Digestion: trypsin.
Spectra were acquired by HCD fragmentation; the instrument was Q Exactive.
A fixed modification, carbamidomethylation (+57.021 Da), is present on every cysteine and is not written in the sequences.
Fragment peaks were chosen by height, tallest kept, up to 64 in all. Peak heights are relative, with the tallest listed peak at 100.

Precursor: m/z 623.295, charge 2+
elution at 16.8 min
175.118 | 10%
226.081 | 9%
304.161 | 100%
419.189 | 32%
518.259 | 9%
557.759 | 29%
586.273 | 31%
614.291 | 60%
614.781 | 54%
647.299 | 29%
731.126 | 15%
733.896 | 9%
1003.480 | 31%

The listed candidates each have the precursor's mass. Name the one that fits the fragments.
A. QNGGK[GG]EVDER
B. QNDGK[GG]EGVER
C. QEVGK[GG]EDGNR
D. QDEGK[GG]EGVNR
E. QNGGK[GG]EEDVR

A.

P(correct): 99%
Annotation: y2+ at 304.161; precursor-H2O++ at 614.291; precursor-NH3++ at 614.781; y3+ at 419.189; y8+ at 1003.480; y5+ at 647.299; y1+ at 175.118; b2-NH3+ at 226.081; y4+ at 518.259